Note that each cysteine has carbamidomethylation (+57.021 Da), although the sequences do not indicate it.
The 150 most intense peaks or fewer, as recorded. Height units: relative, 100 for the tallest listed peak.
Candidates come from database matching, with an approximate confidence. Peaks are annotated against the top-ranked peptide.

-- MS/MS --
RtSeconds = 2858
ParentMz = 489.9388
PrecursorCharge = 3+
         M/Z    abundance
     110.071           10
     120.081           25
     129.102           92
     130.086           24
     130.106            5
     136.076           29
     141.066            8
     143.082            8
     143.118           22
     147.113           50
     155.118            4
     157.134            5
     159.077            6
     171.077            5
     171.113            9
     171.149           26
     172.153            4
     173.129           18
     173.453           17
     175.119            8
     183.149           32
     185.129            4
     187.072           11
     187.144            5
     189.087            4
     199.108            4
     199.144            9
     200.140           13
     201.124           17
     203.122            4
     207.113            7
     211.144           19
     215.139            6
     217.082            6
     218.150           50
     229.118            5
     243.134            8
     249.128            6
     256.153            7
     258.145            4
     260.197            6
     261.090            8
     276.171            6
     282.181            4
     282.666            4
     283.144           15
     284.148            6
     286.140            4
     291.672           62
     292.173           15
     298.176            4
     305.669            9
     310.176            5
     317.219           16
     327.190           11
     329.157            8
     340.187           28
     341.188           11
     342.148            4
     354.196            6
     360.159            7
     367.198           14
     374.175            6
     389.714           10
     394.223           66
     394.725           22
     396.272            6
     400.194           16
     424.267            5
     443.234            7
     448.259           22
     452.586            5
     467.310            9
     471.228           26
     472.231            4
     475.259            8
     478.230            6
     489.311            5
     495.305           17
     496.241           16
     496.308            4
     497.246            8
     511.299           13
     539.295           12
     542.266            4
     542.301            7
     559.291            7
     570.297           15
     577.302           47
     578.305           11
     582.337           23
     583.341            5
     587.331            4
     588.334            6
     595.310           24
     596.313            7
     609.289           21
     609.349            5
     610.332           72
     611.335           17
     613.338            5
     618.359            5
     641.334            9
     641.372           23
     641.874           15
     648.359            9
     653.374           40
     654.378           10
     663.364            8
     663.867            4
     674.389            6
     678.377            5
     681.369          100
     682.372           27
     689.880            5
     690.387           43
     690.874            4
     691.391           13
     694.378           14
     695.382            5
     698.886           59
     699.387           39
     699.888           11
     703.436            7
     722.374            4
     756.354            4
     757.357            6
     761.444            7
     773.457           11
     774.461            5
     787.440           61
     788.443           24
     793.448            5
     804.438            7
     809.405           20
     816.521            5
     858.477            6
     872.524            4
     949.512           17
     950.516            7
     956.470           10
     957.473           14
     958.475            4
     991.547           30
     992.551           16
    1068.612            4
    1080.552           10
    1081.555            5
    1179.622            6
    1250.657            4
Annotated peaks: 147.113 -> y1 | 218.150 -> y2 | 317.219 -> y3 | 448.259 -> y4 | 577.302 -> y5 | 690.387 -> y6 | 787.440 -> y7 | 394.223 -> y7++ | 858.477 -> y8 | 1068.612 -> y10 | 641.372 -> y12++ | 698.886 -> y13++ | 187.072 -> b2 | 400.194 -> b4 | 249.128 -> b5++ | 610.332 -> b6 | 305.669 -> b6++ | 681.369 -> b7 | 389.714 -> b8++ | 1250.657 -> b12 | 129.102 -> y1-H2O | 130.086 -> y1-NH3 | 200.140 -> y2-H2O | 201.124 -> y2-NH3 | 559.291 -> y5-H2O | 689.880 -> y13-H2O++ | 663.364 -> b7-H2O | 159.077 -> a2 | 582.337 -> a6 | 653.374 -> a7 | 143.118 -> internal-VA-CO | 157.134 -> internal-IA-CO | 171.113 -> internal-VA | 183.149 -> internal-PI-CO | 185.129 -> internal-IA | 211.144 -> internal-PI | 215.139 -> internal-LE-CO | 243.134 -> internal-LE | 261.090 -> internal-EM | 282.181 -> internal-PIA | 329.157 -> internal-N[Deamidated]GR | 340.187 -> internal-PLE | 342.148 -> internal-EMV-H2O | 360.159 -> internal-EMV | 374.175 -> internal-LEM | 424.267 -> internal-GRPI | 471.228 -> internal-PLEM | 570.297 -> internal-PLEMV | 641.334 -> internal-PLEMVA | 130.106 -> y1-H2O M+1 | 341.188 -> internal-PLE M+1 | 394.725 -> y7++ M+1 | 472.231 -> internal-PLEM M+1 | 578.305 -> y5 M+1 | 583.341 -> a6 M+1 | 611.335 -> b6 M+1 | 641.874 -> y12++ M+1 | 654.378 -> a7 M+1 | 682.372 -> b7 M+1 | 691.391 -> y6 M+1 | 699.387 -> y13++ M+1 | 699.888 -> y13++ M+2 | 788.443 -> y7 M+1
Proposed peptides:
- AN[Deamidated]GRPIAPLEMVAK [99%]
PTMs: deamidation on N2
Calculated monoisotopic mass: 1466.7915 Da
Intensity explained: 62%
Cleavages seen: 12 of 13
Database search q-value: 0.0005
Measured neutral mass: 1466.795 Da

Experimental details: Species in the dataset: Sulfurospirillum multivorans and Sulfurospirillum cavolei NBRC 109482. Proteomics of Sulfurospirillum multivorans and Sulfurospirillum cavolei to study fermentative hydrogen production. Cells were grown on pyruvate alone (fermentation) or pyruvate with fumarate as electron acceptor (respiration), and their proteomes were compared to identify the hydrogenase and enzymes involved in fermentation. Experimental condition: material: cells; extract: crude extract, short SDS gel cleanup. Protein digestion was performed with trypsin. Mass spectrometer Orbitrap Fusion, fragmentation HCD.